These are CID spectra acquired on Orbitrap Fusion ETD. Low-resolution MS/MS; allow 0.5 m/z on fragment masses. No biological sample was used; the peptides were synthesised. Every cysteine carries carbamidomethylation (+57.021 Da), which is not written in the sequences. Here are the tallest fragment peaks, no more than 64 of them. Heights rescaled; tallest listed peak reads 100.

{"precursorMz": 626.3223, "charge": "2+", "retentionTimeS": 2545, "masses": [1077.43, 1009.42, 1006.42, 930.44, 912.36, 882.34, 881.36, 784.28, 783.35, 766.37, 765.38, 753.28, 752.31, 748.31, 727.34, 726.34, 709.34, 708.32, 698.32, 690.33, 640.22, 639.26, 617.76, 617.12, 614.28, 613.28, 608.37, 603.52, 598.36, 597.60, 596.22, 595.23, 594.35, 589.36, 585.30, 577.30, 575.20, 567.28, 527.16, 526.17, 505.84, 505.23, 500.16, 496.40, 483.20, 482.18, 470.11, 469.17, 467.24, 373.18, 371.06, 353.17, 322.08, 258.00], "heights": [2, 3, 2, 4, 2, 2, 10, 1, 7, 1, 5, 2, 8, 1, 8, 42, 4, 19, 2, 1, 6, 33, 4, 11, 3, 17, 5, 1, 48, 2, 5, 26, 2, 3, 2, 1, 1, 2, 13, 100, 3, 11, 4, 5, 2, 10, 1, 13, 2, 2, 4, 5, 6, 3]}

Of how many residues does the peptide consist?
Residue count: 10.

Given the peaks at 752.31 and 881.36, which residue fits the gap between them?
The spacing of 129.05 matches glutamate (E), whose residue mass is 129.04.

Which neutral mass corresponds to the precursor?
That works out to 1250.630 Da: (m/z − 1.00728) × 2.

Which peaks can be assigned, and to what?
y2 +M[Oxidation]R	322.08
y3 +F	469.17
y4 +G	526.17
y5 +L	639.26
y6 +L	752.31
y7 +E	881.36
y8 +Q	1009.42
y8²⁺	505.23
b3 +EIQ	371.06
b4 +E	500.16
b5 +L	613.28
b6 +L	726.34
b7 +G	783.35
b8 +F	930.44
b9 +M[Oxidation]	1077.43
b3-H2O	353.17
b4-H2O	482.18
b5-H2O	595.23
b6-H2O	708.32
b7-H2O	765.38
a5	585.30
a6	698.32
precursor-H2O²⁺	617.12
y3 M+1	470.11
y4 M+1	527.16
b5 M+1	614.28
y5 M+1	640.22
b6 M+1	727.34
y6 M+1	753.28
b7 M+1	784.28
y7 M+1	882.34

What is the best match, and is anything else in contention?
EIQELLGFM[Oxidation]R - 0.99